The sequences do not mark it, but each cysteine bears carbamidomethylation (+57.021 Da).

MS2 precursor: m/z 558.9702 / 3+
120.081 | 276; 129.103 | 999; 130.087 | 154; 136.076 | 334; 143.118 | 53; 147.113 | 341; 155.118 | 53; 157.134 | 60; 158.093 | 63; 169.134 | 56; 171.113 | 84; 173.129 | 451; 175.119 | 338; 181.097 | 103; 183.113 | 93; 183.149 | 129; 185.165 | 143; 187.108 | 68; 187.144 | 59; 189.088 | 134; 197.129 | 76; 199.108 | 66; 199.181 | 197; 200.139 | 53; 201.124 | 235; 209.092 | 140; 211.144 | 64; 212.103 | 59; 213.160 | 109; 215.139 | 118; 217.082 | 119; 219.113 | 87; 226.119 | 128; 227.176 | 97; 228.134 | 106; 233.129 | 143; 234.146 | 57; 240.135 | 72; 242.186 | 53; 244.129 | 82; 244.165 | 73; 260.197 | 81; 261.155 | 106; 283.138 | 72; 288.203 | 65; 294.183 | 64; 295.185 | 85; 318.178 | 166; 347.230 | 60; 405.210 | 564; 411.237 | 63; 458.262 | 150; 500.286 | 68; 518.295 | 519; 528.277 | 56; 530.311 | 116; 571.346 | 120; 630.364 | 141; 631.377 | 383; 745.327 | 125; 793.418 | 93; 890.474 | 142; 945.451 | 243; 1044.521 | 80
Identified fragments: 147.113 = y1 +K, 261.155 = y2 +N, 318.178 = y3 +G, 405.210 = y4 +S, 518.295 = y5 +I, 631.377 = y6 +I, 201.124 = b2 +SL, 458.262 = b4 +KE, 571.346 = b5 +I, 945.451 = b9, 1044.521 = b10 +V, 129.103 = y1-H2O, 130.087 = y1-NH3, 244.129 = y2-NH3, 500.286 = y5-H2O, 183.113 = b2-H2O, 173.129 = a2
Potential peptides:
1. SLKEISDGDVIISGNK - high
PTMs: none
Chemical formula: C71H123N19O27
Precursor mass error: +3.1 ppm
Bonds covered: 10 of 15
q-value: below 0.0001
Protein match: Epidermal growth factor receptor (EGFR, P00533)
Residues: 452-467
Observed mass: 1673.889 Da
Order not fixed by the main ion series: S1-L2, K3-E4, S6-D9

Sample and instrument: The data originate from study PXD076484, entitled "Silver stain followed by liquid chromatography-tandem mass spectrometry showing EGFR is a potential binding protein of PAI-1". The analysed material came from Homo sapiens. Sample details: strain: Panc-1; material: pancreatic ductal adenocarcinoma cells; treatment: pull-down with bait Flag-PAI-1; extract: anti-Flag immunoprecipitate. Proteolysis: trypsin. Note that the data were acquired on Q Exactive Plus with HCD fragmentation.